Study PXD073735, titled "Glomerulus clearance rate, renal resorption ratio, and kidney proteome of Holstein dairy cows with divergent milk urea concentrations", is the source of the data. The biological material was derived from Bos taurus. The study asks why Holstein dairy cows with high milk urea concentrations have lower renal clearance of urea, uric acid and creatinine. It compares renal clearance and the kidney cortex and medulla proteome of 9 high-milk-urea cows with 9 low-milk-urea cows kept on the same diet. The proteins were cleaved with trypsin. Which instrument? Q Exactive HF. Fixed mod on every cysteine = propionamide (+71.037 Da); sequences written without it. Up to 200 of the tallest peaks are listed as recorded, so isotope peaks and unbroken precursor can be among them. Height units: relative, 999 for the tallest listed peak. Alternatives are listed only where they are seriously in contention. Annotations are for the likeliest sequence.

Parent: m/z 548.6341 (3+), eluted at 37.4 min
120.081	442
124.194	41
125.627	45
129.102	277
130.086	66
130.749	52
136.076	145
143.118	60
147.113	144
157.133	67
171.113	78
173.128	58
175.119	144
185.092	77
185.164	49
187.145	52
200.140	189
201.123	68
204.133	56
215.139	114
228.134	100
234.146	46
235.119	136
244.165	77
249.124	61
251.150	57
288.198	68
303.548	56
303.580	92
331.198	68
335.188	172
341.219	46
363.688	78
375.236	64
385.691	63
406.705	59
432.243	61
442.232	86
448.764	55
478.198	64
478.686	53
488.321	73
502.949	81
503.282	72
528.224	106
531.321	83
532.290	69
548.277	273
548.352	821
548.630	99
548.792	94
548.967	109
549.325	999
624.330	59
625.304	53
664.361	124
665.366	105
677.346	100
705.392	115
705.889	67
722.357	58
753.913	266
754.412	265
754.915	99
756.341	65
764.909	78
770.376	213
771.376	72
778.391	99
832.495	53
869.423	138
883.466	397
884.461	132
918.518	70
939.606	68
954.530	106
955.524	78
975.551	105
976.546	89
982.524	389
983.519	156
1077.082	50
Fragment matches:
| m/z | ion |
|---|---|
| 175.119 | y1 |
| 375.236 | y3 |
| 488.321 | y4 |
| 918.518 | y8 |
| 975.551 | y9 |
| 705.392 | y13++ |
| 753.913 | y14++ |
| 502.949 | y14+++ |
| 235.119 | b2 |
| 532.290 | b5 |
| 363.688 | b7++ |
| 503.282 | y14+++ isotope |
| 705.889 | y13++ isotope |
| 754.412 | y14++ isotope |
| 754.915 | y14++ 2nd isotope |
| 976.546 | y9 isotope |
Rank 1: HPPSLHGSTELLLSR
Assignment confidence: 99%
Alternative assignments: none
Modified residues: none | Formula: C72H118N22O22 | Calculated mass: 1642.8791 Da | Backbone bonds with an ion: 8 of 14 | Source protein: Rab GTPase-binding effector protein 2 (RABEP2, A4FUG8) | Location: 185-199 | Organism: Bos taurus | Observed mass: 1642.880 Da